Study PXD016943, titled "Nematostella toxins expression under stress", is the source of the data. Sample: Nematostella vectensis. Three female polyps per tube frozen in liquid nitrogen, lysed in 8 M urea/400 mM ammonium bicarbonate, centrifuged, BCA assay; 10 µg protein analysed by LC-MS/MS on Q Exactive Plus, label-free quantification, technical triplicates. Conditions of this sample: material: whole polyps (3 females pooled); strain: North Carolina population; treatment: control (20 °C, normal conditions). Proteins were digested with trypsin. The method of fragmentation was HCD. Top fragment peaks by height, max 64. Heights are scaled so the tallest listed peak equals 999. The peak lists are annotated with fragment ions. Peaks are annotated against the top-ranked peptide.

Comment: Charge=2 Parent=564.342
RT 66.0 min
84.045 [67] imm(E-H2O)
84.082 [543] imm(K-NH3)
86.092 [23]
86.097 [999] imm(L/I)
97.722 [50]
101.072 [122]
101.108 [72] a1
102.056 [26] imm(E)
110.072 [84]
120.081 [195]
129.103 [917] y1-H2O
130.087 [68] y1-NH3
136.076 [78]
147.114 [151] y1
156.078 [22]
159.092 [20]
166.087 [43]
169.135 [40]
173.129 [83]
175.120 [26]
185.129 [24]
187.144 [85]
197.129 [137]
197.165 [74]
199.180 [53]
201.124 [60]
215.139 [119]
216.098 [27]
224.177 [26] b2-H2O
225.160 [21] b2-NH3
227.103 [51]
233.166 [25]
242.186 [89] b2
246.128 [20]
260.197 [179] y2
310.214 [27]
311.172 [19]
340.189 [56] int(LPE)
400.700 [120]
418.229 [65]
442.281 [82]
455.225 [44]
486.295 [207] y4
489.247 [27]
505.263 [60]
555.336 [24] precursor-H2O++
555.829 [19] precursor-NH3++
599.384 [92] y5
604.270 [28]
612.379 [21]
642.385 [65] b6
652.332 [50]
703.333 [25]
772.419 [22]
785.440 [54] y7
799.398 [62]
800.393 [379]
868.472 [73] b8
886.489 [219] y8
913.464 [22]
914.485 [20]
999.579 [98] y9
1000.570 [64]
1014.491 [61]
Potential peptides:
  KLTADLPELK (99%)
Formula: C51H90N12O16
Calculated monoisotopic mass: 1126.6598 Da
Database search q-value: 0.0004
Neutral mass: 1126.669 Da
Termini: one end was not made by the enzyme